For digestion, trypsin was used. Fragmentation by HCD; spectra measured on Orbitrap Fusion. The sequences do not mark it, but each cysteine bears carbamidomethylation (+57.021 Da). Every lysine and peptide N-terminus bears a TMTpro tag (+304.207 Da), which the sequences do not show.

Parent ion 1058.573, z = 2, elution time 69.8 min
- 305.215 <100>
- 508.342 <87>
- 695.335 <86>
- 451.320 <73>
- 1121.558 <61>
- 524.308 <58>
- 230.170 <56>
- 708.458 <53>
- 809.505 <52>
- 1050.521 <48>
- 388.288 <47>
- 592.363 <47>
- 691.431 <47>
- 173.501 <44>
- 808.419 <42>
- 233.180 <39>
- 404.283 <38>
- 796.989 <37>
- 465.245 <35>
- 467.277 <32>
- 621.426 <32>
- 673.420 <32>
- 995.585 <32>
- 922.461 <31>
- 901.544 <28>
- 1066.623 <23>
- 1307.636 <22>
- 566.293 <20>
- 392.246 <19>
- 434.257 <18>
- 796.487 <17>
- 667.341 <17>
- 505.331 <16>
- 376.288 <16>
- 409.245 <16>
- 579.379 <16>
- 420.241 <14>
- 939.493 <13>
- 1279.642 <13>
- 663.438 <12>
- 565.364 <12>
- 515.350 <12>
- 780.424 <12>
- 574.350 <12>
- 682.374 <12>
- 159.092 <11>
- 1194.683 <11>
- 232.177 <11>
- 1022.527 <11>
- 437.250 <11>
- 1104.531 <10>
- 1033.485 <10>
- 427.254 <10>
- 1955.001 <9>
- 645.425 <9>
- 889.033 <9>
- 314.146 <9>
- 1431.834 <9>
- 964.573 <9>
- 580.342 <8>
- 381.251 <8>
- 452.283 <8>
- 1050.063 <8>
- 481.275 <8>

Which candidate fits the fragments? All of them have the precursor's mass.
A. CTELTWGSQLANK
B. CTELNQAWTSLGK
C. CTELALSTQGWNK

B, namely CTELNQAWTSLGK.

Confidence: 0.99
Fragment annotation:
159.092: imm. W
305.215: cleaved tag
314.146: int. NQA
437.250: a1
451.320: y1
465.245: b1
508.342: y2
566.293: b2
621.426: y3
667.341: a3
691.431: y4-NH3
695.335: b3
708.458: y4
780.424: a4
808.419: b4
809.505: y5
922.461: b5
995.585: y6
1022.527: a6
1033.485: b6-NH3
1050.063: precursor-NH3++
1050.521: b6
1066.623: y7
1104.531: b7-NH3
1121.558: b7
1194.683: y8
1279.642: a8
1307.636: b8